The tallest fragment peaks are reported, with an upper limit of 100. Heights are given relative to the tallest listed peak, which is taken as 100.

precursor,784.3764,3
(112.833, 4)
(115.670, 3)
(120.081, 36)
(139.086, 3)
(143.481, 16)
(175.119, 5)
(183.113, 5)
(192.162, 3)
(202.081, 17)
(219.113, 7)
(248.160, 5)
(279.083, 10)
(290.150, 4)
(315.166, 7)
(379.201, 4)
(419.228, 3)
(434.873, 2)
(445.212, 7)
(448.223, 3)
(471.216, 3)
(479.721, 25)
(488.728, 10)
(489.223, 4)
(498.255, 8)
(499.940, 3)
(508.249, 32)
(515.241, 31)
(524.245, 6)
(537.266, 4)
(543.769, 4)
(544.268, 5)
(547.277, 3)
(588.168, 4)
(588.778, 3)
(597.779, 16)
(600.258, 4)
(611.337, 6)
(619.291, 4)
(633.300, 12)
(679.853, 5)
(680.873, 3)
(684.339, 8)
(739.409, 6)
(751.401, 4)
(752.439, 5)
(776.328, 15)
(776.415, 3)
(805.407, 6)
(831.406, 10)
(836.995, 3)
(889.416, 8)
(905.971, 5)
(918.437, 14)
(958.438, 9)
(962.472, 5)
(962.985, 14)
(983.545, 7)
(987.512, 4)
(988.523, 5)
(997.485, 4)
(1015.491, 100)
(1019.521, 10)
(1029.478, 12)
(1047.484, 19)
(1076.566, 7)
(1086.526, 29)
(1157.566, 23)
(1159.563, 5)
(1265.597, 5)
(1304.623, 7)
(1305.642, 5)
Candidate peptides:
#1 M[Oxidation]MPLSAEISAFAAPSFFSAMTK, 80%
#2 MM[Oxidation]PLSAEISAFAAPSFFSAMTK, 15%
Source protein: Condensin complex subunit 1 (dpy-28, Q9U2M1) | Location: 1152-1173 | Species: Caenorhabditis elegans
Annotation under the best match: 120.081 (immonium F); 219.113 (internal AF); 248.160 (y2); 279.083 (b2); 290.150 (internal AFA); 379.201 (y3); 419.228 (internal ISAF); 489.223 (b4); 498.255 (internal PLSAE); 508.249 (y9^2+); 537.266 (y5); 543.769 (y10^2+); 544.268 (y10^2+ 13C); 611.337 (internal PLSAEI); 684.339 (y6); 776.328 (b7); 831.406 (y7); 889.416 (b8); 918.437 (y8); 958.438 (b9-H2O); 997.485 (y9-H2O); 1015.491 (y9); 1029.478 (b10-H2O); 1047.484 (b10); 1086.526 (y10); 1157.566 (y11); 1265.597 (b12); 1304.623 (y12)

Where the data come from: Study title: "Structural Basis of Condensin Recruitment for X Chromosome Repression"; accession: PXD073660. Sample from Caenorhabditis elegans. Conditions of this sample: treatment: BS3 cross-linking; dose: 0.5 mM BS3; extract: in-gel trypsin digest of cross-linked bands. Peptides were produced with trypsin as the protease. The experiment used Orbitrap Ascend as its mass spectrometer.